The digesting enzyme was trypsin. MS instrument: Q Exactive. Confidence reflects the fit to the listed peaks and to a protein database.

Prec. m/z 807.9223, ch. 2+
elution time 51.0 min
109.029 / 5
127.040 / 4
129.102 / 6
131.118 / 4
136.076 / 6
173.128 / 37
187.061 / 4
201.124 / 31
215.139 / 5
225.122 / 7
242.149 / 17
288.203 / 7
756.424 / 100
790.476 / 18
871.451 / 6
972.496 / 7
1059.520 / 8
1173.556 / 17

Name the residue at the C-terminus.
Arginine (R).

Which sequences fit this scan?
SILQNSTDPEIELR
Confidence in the match: 99%

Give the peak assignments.
173.128 (a2); 201.124 (b2); 242.149 (internal LQ); 288.203 (y2); 756.424 (y6); 871.451 (y7); 972.496 (y8); 1059.520 (y9)

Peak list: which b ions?
b2.

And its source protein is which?
pyridoxal 5'-phosphate synthase (glutamine hydrolyzing) (AFUA_5G08090, Q4WUD7, Aspergillus fumigatus), residues 184 to 197.

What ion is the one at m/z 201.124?
The identity of the m/z 201.124 peak is b2: the first 2 residues (SI), charge 1+.

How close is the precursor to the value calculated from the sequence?
The calculated m/z equals 807.9203; accordingly, the error equals +2.5 ppm.